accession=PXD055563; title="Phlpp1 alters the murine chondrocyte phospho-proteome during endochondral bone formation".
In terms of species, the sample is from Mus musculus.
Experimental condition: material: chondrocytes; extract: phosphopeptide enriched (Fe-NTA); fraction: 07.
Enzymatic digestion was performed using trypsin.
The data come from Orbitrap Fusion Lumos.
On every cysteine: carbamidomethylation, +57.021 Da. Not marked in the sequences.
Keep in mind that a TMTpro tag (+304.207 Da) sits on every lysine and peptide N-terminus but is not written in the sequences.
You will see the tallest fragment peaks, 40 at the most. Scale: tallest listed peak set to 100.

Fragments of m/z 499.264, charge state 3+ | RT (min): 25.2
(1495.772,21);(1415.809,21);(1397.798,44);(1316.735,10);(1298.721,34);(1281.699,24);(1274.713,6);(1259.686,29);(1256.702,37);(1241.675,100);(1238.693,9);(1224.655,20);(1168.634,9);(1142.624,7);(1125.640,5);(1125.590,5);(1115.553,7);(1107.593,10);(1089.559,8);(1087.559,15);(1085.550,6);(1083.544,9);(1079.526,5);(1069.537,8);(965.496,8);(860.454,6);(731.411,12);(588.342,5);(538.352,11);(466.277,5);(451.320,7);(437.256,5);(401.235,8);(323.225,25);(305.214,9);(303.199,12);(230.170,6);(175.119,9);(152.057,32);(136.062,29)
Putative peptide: RSNS[Phospho]ESK
Chance of being right: 45%
Could also be: RS[Phospho]NSESK [40%]; RSNSES[Phospho]K [5%]
The doubt is over which residue is modified.
Neutral mass: 1494.770 Da
Matched peaks (best match): 305.21 -> tag ion, 451.32 -> y1, 538.35 -> y2, 731.41 -> b4-H3PO4, 860.45 -> b5-H3PO4, 1495.77 -> parent